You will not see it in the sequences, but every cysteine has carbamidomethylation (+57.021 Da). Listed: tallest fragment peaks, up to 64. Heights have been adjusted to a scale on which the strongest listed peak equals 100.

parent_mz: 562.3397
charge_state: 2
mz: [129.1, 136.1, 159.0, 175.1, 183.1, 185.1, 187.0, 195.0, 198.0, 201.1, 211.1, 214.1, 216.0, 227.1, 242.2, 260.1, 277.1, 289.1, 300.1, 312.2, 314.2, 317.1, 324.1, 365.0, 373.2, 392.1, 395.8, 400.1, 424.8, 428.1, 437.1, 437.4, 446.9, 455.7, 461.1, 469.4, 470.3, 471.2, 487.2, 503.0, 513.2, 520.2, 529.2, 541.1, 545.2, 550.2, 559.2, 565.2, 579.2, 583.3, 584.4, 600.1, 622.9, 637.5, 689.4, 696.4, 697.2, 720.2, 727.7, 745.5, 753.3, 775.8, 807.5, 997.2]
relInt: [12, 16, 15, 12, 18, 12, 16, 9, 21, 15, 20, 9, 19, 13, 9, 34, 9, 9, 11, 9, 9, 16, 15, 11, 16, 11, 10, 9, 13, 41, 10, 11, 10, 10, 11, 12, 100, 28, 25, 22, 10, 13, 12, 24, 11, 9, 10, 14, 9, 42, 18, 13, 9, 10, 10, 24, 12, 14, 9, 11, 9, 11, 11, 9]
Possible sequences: {"[Gln->pyro-Glu]-QTSQLLPILK": "99%"}
Modifications: cyclisation to pyroglutamate on the N-terminus; Intensity explained: 36%; Bonds covered: 6 of 9; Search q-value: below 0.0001; Protein: Dihydropteroate synthase (Tery_0697, Q118E2); Location: 97-106
Ion assignments: {"260.1": "y2 +LK", "373.2": "y3 +I", "470.3": "y4 +P", "583.3": "y5 +L", "696.4": "y6 +L", "300.1": "b3 +[Gln->pyro-Glu]-QTS", "428.1": "b4 +Q", "541.1": "b5 +L", "195.0": "b2-H2O", "185.1": "a2", "400.1": "a4", "471.2": "y4 13C", "584.4": "y5 13C"}

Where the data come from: The origin of the sample is Trichodesmium erythraeum IMS101. Proteins extracted, embedded in polyacrylamide tube gel, reduced, alkylated, trypsin digested, peptides extracted; label-free LC-MS/MS on Orbitrap Fusion. Recorded for this sample: strain: IMS101. Proteins were digested with trypsin. Mass spectrometer used: Orbitrap Fusion. The fragment scans are low resolution (about ±0.5 m/z).